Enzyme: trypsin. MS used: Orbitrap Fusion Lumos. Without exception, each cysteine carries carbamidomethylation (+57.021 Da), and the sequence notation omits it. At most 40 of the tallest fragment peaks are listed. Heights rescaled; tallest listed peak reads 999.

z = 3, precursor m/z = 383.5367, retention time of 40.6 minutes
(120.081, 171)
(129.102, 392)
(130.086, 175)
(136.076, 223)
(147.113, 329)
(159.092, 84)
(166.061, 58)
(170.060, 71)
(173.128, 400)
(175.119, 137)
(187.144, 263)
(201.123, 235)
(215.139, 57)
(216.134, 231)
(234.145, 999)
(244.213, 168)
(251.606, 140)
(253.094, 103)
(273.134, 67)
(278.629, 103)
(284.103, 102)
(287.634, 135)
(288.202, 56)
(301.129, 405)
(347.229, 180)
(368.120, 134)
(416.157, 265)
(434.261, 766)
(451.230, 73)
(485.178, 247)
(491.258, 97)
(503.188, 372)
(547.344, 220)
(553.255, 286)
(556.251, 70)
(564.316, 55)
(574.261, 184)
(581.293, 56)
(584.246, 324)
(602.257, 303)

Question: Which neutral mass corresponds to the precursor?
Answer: By the relation M = (m/z − 1.00728) × 3, M is 1147.588 Da.

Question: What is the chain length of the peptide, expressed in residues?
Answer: A total of 10 residues.

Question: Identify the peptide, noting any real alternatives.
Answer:
* YHDSVLSISK	0.99

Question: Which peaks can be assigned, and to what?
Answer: 147.113 y1 +K, 234.145 y2 +S, 347.229 y3 +I, 434.261 y4 +S, 547.344 y5 +L, 301.129 b2 +YH, 416.157 b3 +D, 503.188 b4 +S, 602.257 b5 +V, 129.102 y1-H2O, 130.086 y1-NH3, 216.134 y2-H2O, 485.178 b4-H2O, 584.246 b5-H2O, 273.134 a2, 574.261 a5, 173.128 int. LS-CO, 201.123 int. LS, 253.094 int. HD, 136.076 Imm-Y

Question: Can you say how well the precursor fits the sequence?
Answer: The computed m/z is 383.5364; the error is therefore +0.8 ppm.

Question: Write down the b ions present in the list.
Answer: b2, b3, b4 and b5.